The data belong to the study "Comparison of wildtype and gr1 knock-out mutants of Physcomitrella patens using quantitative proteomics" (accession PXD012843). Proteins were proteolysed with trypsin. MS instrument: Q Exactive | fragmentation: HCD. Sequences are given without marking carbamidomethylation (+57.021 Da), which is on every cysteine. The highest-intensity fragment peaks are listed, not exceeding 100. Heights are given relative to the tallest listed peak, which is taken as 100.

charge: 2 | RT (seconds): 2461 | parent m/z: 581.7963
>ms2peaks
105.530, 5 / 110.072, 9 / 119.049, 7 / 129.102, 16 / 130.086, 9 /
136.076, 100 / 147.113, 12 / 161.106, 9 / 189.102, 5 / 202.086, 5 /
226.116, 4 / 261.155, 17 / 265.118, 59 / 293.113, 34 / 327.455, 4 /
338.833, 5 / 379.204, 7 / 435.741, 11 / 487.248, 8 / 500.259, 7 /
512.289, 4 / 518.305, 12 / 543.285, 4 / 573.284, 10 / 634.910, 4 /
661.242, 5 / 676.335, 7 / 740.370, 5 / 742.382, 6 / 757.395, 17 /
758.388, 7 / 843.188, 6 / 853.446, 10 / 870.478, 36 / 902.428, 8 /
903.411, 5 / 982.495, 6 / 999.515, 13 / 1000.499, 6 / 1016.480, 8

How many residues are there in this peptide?
9 residues in total.

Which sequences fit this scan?
YELNRPENK
Match probability: 0.99

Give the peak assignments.
129.102 → y1-H2O
130.086 → y1-NH3
136.076 → imm Y
147.113 → y1
261.155 → y2
265.118 → a2
293.113 → b2
379.204 → y6++
435.741 → y7++
487.248 → y4
500.259 → y8++
573.284 → precursor-NH3++
676.335 → b5
740.370 → y6-NH3
757.395 → y6
853.446 → y7-NH3
870.478 → y7
902.428 → b7
982.495 → y8-NH3
999.515 → y8
1016.480 → b8

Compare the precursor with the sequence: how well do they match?
Theoretical m/z = 581.7962, thus error = +0.2 ppm.

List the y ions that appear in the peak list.
y1, y2, y4, y6, y7 and y8.

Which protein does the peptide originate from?
Plant heme peroxidase family profile domain-containing protein (LOC112273502, A0A2K1L8N1), residues 154 to 162 (not unique: other genes encoding it, 1).